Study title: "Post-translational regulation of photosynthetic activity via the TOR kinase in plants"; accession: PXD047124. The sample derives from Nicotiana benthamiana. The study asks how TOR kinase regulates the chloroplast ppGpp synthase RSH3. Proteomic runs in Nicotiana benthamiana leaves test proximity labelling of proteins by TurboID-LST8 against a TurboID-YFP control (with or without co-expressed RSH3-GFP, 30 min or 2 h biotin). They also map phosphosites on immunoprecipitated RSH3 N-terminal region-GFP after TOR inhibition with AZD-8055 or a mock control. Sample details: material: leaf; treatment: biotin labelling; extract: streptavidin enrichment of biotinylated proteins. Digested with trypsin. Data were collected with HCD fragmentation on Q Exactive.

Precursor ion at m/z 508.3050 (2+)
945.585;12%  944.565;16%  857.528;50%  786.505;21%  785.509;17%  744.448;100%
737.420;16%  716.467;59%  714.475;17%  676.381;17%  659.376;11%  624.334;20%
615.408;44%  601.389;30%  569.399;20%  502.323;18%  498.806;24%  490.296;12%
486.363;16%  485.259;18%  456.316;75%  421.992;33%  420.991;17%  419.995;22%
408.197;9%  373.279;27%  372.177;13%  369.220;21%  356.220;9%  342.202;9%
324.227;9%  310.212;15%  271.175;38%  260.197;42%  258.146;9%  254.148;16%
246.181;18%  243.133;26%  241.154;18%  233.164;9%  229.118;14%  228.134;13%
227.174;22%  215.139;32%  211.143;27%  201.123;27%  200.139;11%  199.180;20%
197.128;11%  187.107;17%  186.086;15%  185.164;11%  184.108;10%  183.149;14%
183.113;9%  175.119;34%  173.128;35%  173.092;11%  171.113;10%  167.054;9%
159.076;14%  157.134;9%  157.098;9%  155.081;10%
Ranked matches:
#1 ASLEELLLK (confidence 0.99)
Modifications: none | Precursor error: -0.7 ppm | Bond coverage: 7 of 8 | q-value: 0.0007 | Observed mass: 1014.595 Da
Assigned peaks: y6 (744.45) | y7 (857.53) | y5 (615.41) | y2 (260.20) | y3 (373.28) | internal-LEEL (485.26) | y4 (486.36) | b3-H2O (254.15) | y8 (944.57) | b2 (159.08) | internal-LEE (372.18) | internal-ELL (356.22)